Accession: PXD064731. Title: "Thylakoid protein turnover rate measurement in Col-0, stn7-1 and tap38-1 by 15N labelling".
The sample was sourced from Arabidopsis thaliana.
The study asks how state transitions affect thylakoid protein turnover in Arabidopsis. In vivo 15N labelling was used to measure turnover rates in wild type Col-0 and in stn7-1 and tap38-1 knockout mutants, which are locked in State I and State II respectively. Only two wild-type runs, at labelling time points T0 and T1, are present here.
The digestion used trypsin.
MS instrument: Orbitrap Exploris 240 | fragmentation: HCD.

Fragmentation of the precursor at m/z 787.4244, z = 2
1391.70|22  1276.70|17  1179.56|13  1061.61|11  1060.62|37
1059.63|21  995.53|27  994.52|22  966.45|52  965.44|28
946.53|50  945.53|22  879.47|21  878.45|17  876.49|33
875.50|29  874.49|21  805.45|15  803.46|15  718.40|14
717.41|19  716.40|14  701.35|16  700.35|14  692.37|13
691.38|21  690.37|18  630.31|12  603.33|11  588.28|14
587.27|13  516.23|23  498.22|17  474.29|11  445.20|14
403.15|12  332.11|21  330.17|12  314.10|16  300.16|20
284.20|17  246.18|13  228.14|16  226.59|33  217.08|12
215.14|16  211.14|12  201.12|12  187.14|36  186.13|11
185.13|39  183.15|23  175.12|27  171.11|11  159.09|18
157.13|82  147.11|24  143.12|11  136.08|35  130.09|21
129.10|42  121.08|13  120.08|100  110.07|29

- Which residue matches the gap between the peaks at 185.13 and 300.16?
  gap=115.03; residue=aspartate (D); residue mass=115.03

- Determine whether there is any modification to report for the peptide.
  Reportable modification: yes; deamidation on Q5.

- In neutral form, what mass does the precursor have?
  The expression (m/z − 1.00728) × 2 evaluates to 1572.834 Da.

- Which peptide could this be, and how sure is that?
  ALDSQ[Deamidated]IAALSEDIVK (0.98)

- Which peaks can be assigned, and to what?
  {"129.10": "y1-H2O", "130.09": "y1-NH3", "147.11": "y1", "157.13": "a2", "185.13": "b2", "246.18": "y2", "300.16": "b3", "314.10": "int(DSQ[Deamidated]-H2O)", "330.17": "int(SQ[Deamidated]I)", "332.11": "int(DSQ[Deamidated])", "445.20": "int(LDSQ[Deamidated])", "474.29": "y4", "498.22": "b5-H2O", "516.23": "b5", "690.37": "y6", "700.35": "b7", "803.46": "y7", "874.49": "y8", "945.53": "y9"}

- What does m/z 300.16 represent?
  The ion b3 accounts for m/z 300.16: the first 3 residues (ALD), charge 1+.

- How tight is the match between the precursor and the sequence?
  The calculated value is m/z 787.4196, and the resulting error is +6.1 ppm.

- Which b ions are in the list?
  b2, b3, b5 and b7.

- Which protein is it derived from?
  AT4g32260/F10M6_100 (PDE334, Q42139), residues 200 to 214; number of other genes with the same peptide: 1.